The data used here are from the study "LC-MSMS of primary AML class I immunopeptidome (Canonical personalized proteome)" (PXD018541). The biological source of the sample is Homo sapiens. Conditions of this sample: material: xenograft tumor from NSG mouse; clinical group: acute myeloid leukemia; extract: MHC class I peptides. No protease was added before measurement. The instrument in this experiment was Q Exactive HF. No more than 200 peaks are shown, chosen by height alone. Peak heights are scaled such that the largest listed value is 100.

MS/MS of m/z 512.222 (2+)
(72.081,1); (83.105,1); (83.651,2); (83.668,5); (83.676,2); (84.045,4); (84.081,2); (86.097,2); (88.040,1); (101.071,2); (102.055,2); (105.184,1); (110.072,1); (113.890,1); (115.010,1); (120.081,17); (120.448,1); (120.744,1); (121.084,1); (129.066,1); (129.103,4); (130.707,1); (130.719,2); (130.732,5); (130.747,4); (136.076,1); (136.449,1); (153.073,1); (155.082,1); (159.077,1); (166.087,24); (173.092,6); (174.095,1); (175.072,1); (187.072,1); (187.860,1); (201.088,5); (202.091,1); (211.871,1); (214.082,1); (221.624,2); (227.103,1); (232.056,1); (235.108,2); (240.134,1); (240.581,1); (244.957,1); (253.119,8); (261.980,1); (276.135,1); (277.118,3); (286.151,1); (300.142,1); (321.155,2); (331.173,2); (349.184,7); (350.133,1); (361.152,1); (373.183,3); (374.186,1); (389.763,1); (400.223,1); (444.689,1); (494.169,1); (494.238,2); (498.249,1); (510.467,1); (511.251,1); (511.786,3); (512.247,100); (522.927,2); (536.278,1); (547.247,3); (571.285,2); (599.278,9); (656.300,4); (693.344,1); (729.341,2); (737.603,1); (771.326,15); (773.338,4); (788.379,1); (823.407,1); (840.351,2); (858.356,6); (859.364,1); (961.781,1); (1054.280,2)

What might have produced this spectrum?
RESPEGDSF
Conf.: 99%

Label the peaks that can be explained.
* 84.045 = imm(E-H2O)
* 88.040 = imm(D)
* 102.055 = imm(E)
* 120.081 = imm(F)
* 121.084 = imm(F) 13C
* 159.077 = int EG-CO
* 166.087 = y(1)
* 187.072 = int EG
* 227.103 = int PE
* 235.108 = y(2)-H2O
* 253.119 = y(2)
* 286.151 = b(2)
* 300.142 = b(5)²⁺
* 350.133 = y(3)-H2O
* 373.183 = b(3)
* 374.186 = b(3) 13C
* 571.285 = a(5)
* 599.278 = b(5)
* 656.300 = b(6)
* 771.326 = b(7)
* 840.351 = b(8)-H2O
* 858.356 = b(8)
* 859.364 = b(8) 13C

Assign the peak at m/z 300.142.
mz=300.142; ion=b(5)²⁺; description=the first 5 residues (RESPE), charge 2+

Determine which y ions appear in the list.
y1 and y2.